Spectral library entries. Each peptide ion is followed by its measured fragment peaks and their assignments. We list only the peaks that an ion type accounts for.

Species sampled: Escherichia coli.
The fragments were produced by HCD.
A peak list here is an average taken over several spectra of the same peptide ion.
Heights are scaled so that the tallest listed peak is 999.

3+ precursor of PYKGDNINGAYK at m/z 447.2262
129.102 999 y1-H2O
130.086 351 y1-NH3
136.076 757 immonium Y
147.113 483 y1
172.072 97 internal-NG
233.129 241 a2
243.109 292 internal-NGA
261.124 110 b2
281.137 81 b5^2
292.166 175 y2-H2O
301.152 59 internal-KGD
310.176 486 y2
329.645 141 b6-NH3^2
372.190 245 b3-NH3
386.189 56 b7-NH3^2
415.193 59 internal-KGDN
438.236 525 y4
441.553 83 precursor-NH3^3
535.251 243 y5-NH3
540.275 108 y10^2
543.255 74 b5-H2O
552.278 839 y5
561.266 239 b5
621.808 130 y11^2
658.283 188 b6-NH3
665.359 106 y6
675.311 378 b6
760.397 58 a7
788.397 69 b7
951.453 177 y9
Posterior probability: 0.99